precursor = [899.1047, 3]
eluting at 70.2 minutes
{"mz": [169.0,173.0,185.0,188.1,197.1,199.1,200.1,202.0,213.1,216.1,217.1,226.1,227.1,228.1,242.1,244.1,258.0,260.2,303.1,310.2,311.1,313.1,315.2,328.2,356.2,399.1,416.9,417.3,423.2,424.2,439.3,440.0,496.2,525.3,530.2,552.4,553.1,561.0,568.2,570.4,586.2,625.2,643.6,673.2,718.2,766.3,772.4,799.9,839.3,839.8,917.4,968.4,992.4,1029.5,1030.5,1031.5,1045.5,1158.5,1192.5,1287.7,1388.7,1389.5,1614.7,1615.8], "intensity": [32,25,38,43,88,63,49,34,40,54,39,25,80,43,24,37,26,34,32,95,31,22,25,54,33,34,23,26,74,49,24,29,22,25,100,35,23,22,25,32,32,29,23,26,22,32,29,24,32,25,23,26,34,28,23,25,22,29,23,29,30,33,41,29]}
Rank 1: NTSNIPVILEPETEESENEFYIK
ID confidence: confident
Calculated monoisotopic mass: 2694.2912 Da
Bond coverage: 13 of 22
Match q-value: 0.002
Taxon: Homo sapiens
Observed mass: 2694.292 Da
Stretches of unproven order: N1-T2, P6-I8, L9-E10, P11-E12, S16-E19, I22-K23
Peak annotations:
* 260.2 = y2
* 423.2 = y3
* 570.4 = y4
* 1029.5 = y8
* 1158.5 = y9
* 1287.7 = y10
* 1388.7 = y11
* 1614.7 = y13
* 216.1 = b2
* 303.1 = b3
* 417.3 = b4
* 530.2 = b5
* 839.3 = b8
* 242.1 = y2-H2O
* 552.4 = y4-H2O
* 399.1 = b4-H2O
* 188.1 = a2
* 1615.8 = y13 M+1

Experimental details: In terms of species, the sample is from Homo sapiens. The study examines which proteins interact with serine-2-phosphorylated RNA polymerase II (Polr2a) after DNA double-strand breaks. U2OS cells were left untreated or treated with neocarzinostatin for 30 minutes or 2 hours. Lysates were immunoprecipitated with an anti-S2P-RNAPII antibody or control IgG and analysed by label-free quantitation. Recorded for this sample: strain: U2OS; material: cell lysate immunoprecipitate; treatment: neocarzinostatin; time: 2 h; antibody: control IgG; extract: immunoprecipitation, on-bead digestion. The proteins had been digested by trypsin. MS/MS on Orbitrap Fusion Lumos, fragmentation by HCD. Fragment m/z values are accurate only to about 0.5.